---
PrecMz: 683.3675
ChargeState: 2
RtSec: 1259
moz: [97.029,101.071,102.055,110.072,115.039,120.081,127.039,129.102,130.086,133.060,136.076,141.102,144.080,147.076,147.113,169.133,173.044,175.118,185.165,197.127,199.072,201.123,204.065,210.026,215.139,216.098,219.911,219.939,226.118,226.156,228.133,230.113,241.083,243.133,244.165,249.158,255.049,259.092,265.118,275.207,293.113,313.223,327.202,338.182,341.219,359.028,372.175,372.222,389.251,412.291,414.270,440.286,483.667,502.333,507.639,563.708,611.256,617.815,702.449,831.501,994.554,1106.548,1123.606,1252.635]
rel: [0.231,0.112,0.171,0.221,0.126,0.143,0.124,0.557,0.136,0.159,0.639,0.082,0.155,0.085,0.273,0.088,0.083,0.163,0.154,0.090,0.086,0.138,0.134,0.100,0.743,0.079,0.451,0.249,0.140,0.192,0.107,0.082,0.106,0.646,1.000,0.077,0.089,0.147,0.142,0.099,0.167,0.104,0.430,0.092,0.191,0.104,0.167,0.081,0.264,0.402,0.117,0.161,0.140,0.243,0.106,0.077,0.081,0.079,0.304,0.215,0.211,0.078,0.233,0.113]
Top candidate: IEEYESIINKK, confident
Modifications: none
Formula: C61H100N14O21
Error: +1.2 ppm
Explained intensity: 40%
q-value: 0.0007
Protein: 26S protease regulatory subunit 8, putative (PF3D7_1248900, Q8I4U5)
Taxon: Plasmodium falciparum
Precursor neutral mass: 1364.720 Da
Explained peaks:
m/z 147.113: y1
m/z 275.207: y2
m/z 389.251: y3
m/z 502.333: y4
m/z 702.449: y6
m/z 994.554: y8
m/z 1123.606: y9
m/z 1252.635: y10
m/z 243.133: b2
m/z 372.175: b3
m/z 129.102: y1-H2O
m/z 130.086: y1-NH3
m/z 372.222: y3-NH3
m/z 617.815: y10-H2O++
m/z 215.139: a2
m/z 341.219: int(IIN)
m/z 102.055: Imm-E
m/z 136.076: Imm-Y

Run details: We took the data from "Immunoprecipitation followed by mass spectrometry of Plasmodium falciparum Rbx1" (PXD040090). Sample source (organism): Plasmodium falciparum 3D7. Sample details: treatment: Myc-Trap immunoprecipitation; extract: anti-Myc immunoprecipitate eluate. The peptides come from proteins digested with trypsin. MS/MS on Q Exactive HF, fragmentation by HCD.